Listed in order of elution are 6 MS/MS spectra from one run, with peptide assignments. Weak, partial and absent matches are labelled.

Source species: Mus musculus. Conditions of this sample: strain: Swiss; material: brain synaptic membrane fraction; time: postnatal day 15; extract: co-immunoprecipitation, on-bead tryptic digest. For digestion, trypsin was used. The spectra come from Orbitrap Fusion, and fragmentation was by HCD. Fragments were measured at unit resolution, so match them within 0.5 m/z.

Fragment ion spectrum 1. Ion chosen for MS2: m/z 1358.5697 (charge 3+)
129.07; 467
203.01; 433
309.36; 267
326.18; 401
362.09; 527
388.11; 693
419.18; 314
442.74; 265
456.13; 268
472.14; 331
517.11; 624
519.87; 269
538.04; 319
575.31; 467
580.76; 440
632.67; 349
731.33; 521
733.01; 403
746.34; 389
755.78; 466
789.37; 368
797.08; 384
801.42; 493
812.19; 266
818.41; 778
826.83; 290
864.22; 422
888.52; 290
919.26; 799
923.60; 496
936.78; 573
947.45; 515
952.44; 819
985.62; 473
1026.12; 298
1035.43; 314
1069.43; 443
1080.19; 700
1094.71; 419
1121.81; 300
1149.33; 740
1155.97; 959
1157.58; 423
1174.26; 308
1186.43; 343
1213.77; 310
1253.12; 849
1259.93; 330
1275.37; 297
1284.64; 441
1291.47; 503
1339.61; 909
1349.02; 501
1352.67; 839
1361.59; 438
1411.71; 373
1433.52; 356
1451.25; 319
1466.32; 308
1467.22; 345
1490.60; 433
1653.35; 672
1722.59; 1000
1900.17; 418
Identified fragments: 362.09 y3 | 309.36 y5++ | 818.41 y7 | 947.45 y8 | 575.31 y10++ | 826.83 y15++ | 1121.81 y20++ | 797.08 y21+++ | 1259.93 y22++ | 1722.59 y30++ | 203.01 b2 | 388.11 b4 | 517.11 b5 | 1361.59 b24++ | 1900.17 b34++ | 129.07 y1-H2O
Peptide call: MAGQEIPEEGREVEEFSEEEDADDSDDSEAEKQSQK as its M+1 isotope
Certainty: highly likely
PTMs: none; Monoisotopic mass: 4071.6771 Da; Bonds covered: 15 of 35; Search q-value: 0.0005

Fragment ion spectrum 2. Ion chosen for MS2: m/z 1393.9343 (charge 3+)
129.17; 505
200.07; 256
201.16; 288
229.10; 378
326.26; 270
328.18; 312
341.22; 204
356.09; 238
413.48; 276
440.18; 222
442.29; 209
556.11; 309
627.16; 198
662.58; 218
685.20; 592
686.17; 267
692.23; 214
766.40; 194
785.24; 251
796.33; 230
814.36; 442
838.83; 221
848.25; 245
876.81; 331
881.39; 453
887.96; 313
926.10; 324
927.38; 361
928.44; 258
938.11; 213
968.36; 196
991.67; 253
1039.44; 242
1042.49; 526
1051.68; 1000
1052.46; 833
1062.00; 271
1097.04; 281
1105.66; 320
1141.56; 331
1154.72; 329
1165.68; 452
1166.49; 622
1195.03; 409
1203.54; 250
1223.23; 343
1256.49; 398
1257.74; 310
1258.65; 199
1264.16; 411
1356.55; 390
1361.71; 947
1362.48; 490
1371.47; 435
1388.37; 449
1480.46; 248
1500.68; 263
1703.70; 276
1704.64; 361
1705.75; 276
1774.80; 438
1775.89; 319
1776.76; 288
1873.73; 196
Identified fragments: 341.22 y3 | 442.29 y4 | 685.20 y6 | 814.36 y7 | 927.38 y8 | 1042.49 y9 | 1141.56 y10 | 1256.49 y11 | 1371.47 y12 | 1703.70 y15 | 1774.80 y16 | 887.96 y16++ | 1873.73 y17 | 1051.68 y19++ | 1165.68 y22++ | 838.83 y24+++ | 356.09 b4 | 766.40 b8 | 881.39 b9 | 968.36 b10 | 1480.46 b14 | 926.10 b18++ | 1203.54 b24++ | 796.33 y7-H2O | 692.23 b14-H3PO4++ | 785.24 b16-H3PO4++ | 876.81 b18-H3PO4++ | 1039.44 b22-H3PO4++ | 1154.72 b24-H3PO4++ | 1356.55 b28-H3PO4++ | 200.07 a3 | 129.17 a2 or y1-H2O | 1361.71 precursor-H3PO4+++ | 686.17 y6 M+1 | 928.44 y8 M+1 | 1704.64 y15 M+1 | 1775.89 y16 M+1
Peptide call: VGAKGPQQDSDS[Phospho]DDGEALGGNPMVAGFQDDVDIEDQTHGK
Certainty: more likely than not
Next best: VGAKGPQQDS[Phospho]DSDDGEALGGNPMVAGFQDDVDIEDQTHGK [less likely]
Positional isomers that this scan does not fully resolve.

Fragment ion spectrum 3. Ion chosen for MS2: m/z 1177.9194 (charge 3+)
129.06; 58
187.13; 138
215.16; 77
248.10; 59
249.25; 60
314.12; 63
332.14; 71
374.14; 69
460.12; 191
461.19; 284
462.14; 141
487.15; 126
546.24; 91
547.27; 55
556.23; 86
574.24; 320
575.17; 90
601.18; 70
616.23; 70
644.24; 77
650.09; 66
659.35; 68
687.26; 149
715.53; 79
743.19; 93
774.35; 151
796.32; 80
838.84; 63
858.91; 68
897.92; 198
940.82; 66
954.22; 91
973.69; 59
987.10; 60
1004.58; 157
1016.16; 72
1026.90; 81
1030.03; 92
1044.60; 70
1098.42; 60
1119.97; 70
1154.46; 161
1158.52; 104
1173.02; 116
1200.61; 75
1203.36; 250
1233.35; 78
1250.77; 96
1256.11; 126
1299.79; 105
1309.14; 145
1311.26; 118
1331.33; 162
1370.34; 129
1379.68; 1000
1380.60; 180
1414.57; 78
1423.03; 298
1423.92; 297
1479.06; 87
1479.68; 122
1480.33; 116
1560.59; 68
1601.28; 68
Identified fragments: 248.10 y2 | 460.12 y4 | 743.19 y7 | 1154.46 y11 | 897.92 y17++ | 1203.36 y23++ | 1331.33 y26++ | 1379.68 y27++ | 1423.03 y28++ | 1479.68 y29++ | 987.10 y29+++ | 1601.28 y31++ | 332.14 b3 | 461.19 b4 | 574.24 b5 | 687.26 b6 | 774.35 b7 | 129.06 y1-H2O | 314.12 b3-H2O | 556.23 b5-H2O | 546.24 a5 | 659.35 a6 | 575.17 b5 M+1
Peptide call: SPFEIISPPASPPEMTGQ[Deamidated]RVPSAPGQESPVPDTK
Certainty: more likely than not

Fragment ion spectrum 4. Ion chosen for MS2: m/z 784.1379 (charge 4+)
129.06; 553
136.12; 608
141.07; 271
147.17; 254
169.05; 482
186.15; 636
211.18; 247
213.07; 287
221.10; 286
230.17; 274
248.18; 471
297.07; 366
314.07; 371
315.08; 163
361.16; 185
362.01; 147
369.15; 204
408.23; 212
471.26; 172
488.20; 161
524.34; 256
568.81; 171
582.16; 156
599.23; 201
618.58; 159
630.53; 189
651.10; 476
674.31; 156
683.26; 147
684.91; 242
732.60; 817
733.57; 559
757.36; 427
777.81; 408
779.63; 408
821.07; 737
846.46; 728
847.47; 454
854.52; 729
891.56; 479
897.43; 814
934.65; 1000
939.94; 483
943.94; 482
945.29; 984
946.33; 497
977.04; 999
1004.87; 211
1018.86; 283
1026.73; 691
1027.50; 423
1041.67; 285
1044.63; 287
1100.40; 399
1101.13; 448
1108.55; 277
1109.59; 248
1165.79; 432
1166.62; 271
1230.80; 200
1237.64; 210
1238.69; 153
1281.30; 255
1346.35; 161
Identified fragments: 147.17 y1 | 248.18 y2 | 361.16 y3 | 732.60 y7 | 846.46 y8 | 1108.55 y10 | 1237.64 y11 | 757.36 y13++ | 821.07 y14++ | 945.29 y16++ | 630.53 y16+++ | 1026.73 y17++ | 684.91 y17+++ | 1100.40 y18++ | 1165.79 y19++ | 777.81 y19+++ | 897.43 y22+++ | 939.94 y23+++ | 186.15 b2 | 314.07 b3 | 129.06 y1-H2O | 230.17 y2-H2O | 169.05 b2-NH3 | 136.12 imm. Y | 847.47 y8 M+1 | 1238.69 y11 M+1
Peptide call: ANQQETEMFYFTKFKEYVNGSNLITK as its M+3 isotope
Certainty: more likely than not
Next best: ANQQETEMFYFTKFKEYVN[Deamidated]GSNLITK as its M+2 isotope [less likely]
The 1 Da shift has two readings: isotope or deamidation.

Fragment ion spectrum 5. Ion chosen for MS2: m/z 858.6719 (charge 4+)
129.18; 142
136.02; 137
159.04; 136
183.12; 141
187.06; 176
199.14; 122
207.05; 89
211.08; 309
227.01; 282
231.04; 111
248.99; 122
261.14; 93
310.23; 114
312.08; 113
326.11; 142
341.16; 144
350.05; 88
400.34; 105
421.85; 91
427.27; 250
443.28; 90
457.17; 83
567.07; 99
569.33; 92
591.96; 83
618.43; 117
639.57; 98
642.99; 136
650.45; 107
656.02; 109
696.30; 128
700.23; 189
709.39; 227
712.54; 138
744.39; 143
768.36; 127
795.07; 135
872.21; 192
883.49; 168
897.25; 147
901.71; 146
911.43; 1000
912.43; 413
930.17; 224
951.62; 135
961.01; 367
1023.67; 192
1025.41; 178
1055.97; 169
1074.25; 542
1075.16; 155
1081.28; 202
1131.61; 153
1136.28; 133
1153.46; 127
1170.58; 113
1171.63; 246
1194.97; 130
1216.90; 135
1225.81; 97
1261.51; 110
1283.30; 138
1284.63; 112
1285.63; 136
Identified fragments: 911.43 y15++ | 961.01 y16++ | 1025.41 y17++ | 1074.25 y18++ | 427.27 b4 | 768.36 b7 | 883.49 b8 | 1170.58 b11 | 1284.63 b12 | 642.99 b12++ | 129.18 y1-H2O | 183.12 b2-NH3 | 1153.46 b11-NH3
Peptide call: KANIPIMDTGENPEVPFPRDMIDLEANFEK as its M+1 isotope
Certainty: highly likely
Next best: KANIPIMDTGEN[Deamidated]PEVPFPRDMIDLEANFEK [less likely]
The 1 Da shift has two readings: isotope or deamidation.
PTMs: none; Monoisotopic mass: 3429.6585 Da; Bonds covered: 8 of 29

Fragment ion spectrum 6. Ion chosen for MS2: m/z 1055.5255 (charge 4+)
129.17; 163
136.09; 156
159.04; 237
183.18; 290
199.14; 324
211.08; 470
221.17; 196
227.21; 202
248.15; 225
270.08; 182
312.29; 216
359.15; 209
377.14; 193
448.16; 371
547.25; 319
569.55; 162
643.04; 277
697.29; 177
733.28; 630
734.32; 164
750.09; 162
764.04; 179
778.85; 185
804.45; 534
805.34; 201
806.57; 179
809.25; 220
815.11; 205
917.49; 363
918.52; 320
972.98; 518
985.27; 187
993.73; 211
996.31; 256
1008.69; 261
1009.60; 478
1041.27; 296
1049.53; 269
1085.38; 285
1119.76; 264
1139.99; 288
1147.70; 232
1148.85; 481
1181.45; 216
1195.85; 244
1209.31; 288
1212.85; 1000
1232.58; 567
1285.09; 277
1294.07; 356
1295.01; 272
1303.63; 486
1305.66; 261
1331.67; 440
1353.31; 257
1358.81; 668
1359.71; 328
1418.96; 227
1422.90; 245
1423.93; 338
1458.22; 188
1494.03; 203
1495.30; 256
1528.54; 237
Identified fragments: 248.15 y2 | 377.14 y3 | 448.16 y4 | 547.25 y5 | 733.28 y6 | 804.45 y7 | 917.49 y8 | 1232.58 y11 | 1303.63 y12 | 1147.70 y20++ | 1331.67 y36+++ | 227.21 b2 | 1041.27 b19++ | 1148.85 b21++ | 1212.85 b22++ | 1294.07 b23++ | 1358.81 b24++ | 1422.90 b25++ | 1458.22 b26++ | 1494.03 b27++ | 996.31 b27+++ | 359.15 y3-H2O | 1285.09 b23-H2O++ | 199.14 a2 | 136.09 imm. Y | 159.04 imm. W | 734.32 y6 M+1 | 805.34 y7 M+1
Peptide call: LISDTVGQRVDEIDAAIQRSQQYEQAADAELAWVAETK as its M+1 isotope
Certainty: about even
Next best: LISDTVGQRVDEIDAAIQRSQQYEQ[Deamidated]AADAELAWVAETK [less likely]; LISDTVGQRVDEIDAAIQ[Deamidated]RSQQYEQAADAELAWVAETK [less likely]